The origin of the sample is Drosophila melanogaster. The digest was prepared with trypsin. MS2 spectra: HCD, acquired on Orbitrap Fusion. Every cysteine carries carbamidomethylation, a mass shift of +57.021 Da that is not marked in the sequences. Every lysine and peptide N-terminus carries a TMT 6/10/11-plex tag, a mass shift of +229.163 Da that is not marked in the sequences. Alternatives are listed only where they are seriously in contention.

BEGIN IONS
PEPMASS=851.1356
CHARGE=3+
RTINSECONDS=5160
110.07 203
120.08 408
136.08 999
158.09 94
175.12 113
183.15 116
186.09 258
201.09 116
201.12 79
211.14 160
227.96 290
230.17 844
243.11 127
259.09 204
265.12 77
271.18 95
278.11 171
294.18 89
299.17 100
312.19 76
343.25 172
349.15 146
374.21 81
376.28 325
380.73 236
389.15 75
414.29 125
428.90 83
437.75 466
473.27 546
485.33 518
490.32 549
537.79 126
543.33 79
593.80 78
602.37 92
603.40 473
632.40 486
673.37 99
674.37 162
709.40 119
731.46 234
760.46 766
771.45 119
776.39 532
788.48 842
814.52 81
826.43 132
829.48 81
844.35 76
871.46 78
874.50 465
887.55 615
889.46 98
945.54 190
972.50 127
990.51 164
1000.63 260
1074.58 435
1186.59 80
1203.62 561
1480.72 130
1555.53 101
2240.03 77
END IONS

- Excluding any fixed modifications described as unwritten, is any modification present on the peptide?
  No, none.

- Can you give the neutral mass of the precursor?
  2550.385 Da [(m/z − 1.00728) × 3].

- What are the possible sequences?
  LAAFQNAEEYNAIVGQLNK
How sure: 99%
Not ruled out: none found

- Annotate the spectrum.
  imm(Y)	136.08
intact tag	230.17
y_5+	788.48
b_5+	760.46
y_6+	887.55
b_9+	1203.62
y_2+	490.32
b_3+	485.33
b_4+	632.40
y_3+	603.40
b_6+	874.50
b_8+	1074.58
imm(F)	120.08
y_1+	376.28
y_7+	1000.63
int(NA)	186.09
y_4+	731.46
int(EE)	259.09
b_7+	945.54
b_1+	343.25
int(YN)	278.11
int(YNA)	349.15
b_11+	1480.72
int(QN)	243.11
b_2+	414.29
y_5-NH3+	771.45
int(AE)	201.09
int(NAI)	299.17
int(NA-CO)	158.09
b_9-NH3+	1186.59